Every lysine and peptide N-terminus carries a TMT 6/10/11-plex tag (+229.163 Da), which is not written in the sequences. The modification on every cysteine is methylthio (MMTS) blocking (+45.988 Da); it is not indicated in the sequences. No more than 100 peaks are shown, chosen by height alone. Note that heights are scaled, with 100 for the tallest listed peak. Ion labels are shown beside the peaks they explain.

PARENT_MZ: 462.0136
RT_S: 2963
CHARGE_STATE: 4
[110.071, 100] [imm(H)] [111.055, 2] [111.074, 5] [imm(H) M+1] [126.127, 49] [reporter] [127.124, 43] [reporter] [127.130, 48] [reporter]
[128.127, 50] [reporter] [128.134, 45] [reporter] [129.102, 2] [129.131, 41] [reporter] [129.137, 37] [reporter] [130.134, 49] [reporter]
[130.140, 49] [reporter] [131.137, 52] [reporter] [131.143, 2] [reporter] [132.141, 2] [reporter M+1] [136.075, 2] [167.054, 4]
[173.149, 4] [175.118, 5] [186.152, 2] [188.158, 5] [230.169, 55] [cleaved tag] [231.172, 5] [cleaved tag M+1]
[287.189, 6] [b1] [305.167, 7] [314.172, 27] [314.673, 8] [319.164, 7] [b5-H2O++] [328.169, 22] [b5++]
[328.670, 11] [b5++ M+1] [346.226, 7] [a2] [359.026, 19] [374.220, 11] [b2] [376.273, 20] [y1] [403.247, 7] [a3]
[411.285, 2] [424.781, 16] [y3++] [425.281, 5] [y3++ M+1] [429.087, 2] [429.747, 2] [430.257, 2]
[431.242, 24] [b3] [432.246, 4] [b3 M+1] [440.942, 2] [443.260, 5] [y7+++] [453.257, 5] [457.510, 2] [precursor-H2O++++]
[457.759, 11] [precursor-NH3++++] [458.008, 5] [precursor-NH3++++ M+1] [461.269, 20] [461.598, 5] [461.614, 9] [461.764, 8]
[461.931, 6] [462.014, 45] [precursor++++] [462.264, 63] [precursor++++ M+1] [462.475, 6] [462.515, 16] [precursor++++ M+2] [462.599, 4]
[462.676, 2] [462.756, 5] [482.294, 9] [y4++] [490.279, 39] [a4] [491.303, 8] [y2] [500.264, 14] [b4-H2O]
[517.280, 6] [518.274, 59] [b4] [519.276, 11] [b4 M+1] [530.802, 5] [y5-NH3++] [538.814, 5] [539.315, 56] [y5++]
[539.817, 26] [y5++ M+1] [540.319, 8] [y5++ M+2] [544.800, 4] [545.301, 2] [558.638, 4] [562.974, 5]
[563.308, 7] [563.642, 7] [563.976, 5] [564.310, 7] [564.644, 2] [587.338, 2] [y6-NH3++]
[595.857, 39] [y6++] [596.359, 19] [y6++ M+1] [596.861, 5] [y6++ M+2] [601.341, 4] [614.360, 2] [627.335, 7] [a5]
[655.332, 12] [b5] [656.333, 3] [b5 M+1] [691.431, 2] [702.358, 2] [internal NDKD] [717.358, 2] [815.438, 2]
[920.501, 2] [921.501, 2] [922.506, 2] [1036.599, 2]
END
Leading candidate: GSGSHLNDKDK [99%]
Chemical formula: C70[13C]12H136N19[15N]3O25
Explained intensity: 84%
Protein: Basigin (Bsg, P26453)
Residues: 370-380
Species: Rattus norvegicus
Order not fixed by the main ion series: none

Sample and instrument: Organisms in this study: Mus musculus and Rattus norvegicus. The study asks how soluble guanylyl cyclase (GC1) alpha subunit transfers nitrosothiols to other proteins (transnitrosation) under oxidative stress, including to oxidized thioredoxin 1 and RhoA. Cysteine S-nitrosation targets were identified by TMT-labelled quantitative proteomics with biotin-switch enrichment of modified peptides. The proteins had been digested by trypsin. The peptides were measured on Q Exactive HF.